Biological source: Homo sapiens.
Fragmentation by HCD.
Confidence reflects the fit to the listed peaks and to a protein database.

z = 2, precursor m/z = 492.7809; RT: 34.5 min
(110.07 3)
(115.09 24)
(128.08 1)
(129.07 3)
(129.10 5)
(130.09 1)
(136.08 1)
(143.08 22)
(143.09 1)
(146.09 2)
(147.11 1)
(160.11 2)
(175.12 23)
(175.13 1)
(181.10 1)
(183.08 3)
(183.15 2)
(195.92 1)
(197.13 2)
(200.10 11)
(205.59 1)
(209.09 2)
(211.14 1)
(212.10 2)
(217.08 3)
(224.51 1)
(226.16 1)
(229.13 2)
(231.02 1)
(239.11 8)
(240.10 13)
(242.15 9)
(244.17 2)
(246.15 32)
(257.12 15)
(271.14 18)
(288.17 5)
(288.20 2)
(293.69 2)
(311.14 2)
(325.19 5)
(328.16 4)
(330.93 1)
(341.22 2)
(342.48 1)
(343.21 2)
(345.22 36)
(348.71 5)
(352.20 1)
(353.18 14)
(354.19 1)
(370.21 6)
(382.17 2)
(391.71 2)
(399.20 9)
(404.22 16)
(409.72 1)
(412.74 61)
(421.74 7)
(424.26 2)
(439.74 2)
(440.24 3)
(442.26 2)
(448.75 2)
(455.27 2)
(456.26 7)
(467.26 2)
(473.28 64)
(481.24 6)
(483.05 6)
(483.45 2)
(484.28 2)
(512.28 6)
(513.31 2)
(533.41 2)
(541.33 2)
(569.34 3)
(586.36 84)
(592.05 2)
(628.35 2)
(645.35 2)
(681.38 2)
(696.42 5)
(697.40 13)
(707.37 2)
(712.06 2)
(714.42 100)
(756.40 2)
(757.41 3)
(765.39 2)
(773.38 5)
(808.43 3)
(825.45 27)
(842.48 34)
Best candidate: AAQQLQVAR - confident
Chemical formula: C41H73N15O13
Calculated mass: 983.5512 Da
Share of listed intensity explained: 70%
Protein's organism: Homo sapiens
Precursor neutral mass: 983.547 Da
Assigned peaks: a(2) = 115.09, b(2) = 143.08, y(1) = 175.12, internal AQ = 200.10, y(2)-NH3 = 229.13, internal QL = 242.15, y(2) = 246.15, internal QQ = 257.12, b(3) = 271.14, y(5)(2+) = 293.69, internal AQQ = 328.16, internal LQV = 341.22, y(3) = 345.22, internal QQL = 370.21, b(4)-NH3 = 382.17, b(4) = 399.20, y(7)(2+) = 421.74, y(8)-NH3(2+) = 448.75, y(4)-H2O = 455.27, y(4)-NH3 = 456.26, y(4) = 473.28, b(5) = 512.28, y(5)-NH3 = 569.34, y(5) = 586.36, y(6)-NH3 = 697.40, y(6) = 714.42, y(7)-NH3 = 825.45, y(7) = 842.48